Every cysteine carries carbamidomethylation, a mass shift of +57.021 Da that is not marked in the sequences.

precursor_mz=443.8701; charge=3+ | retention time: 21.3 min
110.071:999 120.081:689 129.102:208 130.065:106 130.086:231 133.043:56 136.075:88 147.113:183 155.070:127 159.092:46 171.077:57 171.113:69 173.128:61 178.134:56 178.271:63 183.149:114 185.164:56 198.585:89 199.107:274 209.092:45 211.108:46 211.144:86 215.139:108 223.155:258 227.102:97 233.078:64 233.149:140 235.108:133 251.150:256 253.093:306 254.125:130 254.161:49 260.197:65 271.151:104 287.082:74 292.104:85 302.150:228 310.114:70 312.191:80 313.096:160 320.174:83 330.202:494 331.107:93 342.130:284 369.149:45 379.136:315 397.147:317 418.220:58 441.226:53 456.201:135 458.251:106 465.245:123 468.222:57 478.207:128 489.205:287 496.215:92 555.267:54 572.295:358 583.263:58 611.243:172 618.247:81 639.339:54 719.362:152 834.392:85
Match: HDGSVDFNRPW
Match probability: 99%
Chemical formula: C59H80N18O18; Calculated mass: 1328.5898 Da; Precursor mass error: -1.0 ppm; Backbone bonds with an ion: 8 of 10; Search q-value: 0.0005; From protein: Angiopoietin-related protein 4 (ANGPTL4, Q9BY76); Taxon: Homo sapiens; Measured neutral mass: 1328.588 Da
Peak annotations: 302.150 [y2] | 458.251 [y3] | 572.295 [y4] | 719.362 [y5] | 834.392 [y6] | 253.093 [b2] | 310.114 [b3] | 397.147 [b4] | 496.215 [b5] | 611.243 [b6] | 441.226 [y3-NH3] | 555.267 [y4-NH3] | 292.104 [b3-H2O] | 379.136 [b4-H2O] | 478.207 [b5-H2O] | 369.149 [a4] | 468.222 [a5] | 254.161 [internal RP] | 271.151 [internal NR] | 418.220 [internal FNR] | 110.071 [H immonium] | 120.081 [F immonium] | 159.092 [W immonium]

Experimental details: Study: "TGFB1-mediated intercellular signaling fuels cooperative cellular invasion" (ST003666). Origin (species): Homo sapiens. Sample details: material: conditioned medium; strain: leader subpopulation. The proteins underwent trypsin digestion. Precursors were fragmented using HCD; instrument: Thermo Orbitrap Fusion Lumos Tribrid.